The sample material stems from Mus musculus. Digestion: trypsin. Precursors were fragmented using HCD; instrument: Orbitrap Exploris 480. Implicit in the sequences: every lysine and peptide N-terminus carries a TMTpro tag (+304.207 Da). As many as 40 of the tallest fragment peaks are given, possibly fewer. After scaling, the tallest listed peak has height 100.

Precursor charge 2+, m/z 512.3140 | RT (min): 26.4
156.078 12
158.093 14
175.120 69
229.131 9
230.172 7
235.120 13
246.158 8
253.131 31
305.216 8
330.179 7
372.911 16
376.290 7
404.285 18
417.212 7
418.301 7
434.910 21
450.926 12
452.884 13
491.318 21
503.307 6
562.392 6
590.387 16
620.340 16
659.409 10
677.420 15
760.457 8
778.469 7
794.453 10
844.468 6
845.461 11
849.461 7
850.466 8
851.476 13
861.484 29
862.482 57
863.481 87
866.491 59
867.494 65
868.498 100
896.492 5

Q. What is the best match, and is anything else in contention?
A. VSVSTAR (confidence 99%)

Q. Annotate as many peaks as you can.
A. 158.093 is y1-NH3; 175.120 is y1; 229.131 is y2-NH3; 246.158 is y2; 305.216 is intact tag; 330.179 is y3-NH3; 376.290 is a1; 404.285 is b1; 417.212 is y4-NH3; 491.318 is b2; 503.307 is precursor-H2O++; 562.392 is a3; 590.387 is b3; 620.340 is y6; 659.409 is b4-H2O; 677.420 is b4; 760.457 is b5-H2O; 778.469 is b5

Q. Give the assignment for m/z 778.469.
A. It is b5 at m/z 778.469: the first 5 residues (VSVST), charge 1+.

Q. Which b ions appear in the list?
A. b1, b2, b3, b4 and b5.

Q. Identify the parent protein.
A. Cell adhesion molecule CEACAM5 (Ceacam5, Q3UKK2), residues 623 to 629 (not unique: other genes encoding it, 1).